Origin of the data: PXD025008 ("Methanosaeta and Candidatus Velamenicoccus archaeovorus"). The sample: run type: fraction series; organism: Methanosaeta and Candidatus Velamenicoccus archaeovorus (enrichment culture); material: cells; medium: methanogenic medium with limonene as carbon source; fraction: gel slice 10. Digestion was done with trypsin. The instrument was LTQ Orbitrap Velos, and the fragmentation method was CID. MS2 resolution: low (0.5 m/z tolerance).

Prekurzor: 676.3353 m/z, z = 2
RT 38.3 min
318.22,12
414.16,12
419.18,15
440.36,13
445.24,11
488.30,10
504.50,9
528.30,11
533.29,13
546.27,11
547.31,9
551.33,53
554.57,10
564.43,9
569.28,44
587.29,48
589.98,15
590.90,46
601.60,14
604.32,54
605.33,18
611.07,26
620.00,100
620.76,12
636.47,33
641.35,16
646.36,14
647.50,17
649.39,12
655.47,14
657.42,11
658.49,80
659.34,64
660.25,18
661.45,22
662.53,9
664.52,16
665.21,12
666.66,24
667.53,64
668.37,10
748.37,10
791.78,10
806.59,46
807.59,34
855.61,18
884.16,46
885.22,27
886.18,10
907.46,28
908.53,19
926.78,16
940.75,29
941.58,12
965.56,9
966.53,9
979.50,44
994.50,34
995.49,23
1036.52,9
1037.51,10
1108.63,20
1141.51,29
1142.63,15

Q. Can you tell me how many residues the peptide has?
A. 14 residues long.

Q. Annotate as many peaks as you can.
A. 318.22 [y4], 419.18 [y5], 547.31 [y6], 604.32 [y7], 806.59 [y9], 907.46 [y10], 994.50 [y11], 1141.51 [y12], 620.00 [y13^2+], 445.24 [b4], 546.27 [b5], 748.37 [b7], 528.30 [b5-H2O], 649.39 [a6], 667.53 [precursor-H2O^2+], 605.33 [y7 M+1], 908.53 [y10 M+1], 995.49 [y11 M+1], 1142.63 [y12 M+1]

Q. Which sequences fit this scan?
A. LPFSTMAGQTGGGK (confidence 0.99)

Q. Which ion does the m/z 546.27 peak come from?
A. The peak at m/z 546.27 is the ion b5, which here means the first 5 residues (LPFST), charge 1+.

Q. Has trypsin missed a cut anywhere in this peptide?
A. No missed cleavages.

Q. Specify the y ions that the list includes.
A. y4, y5, y6, y7, y9, y10, y11, y12 and y13.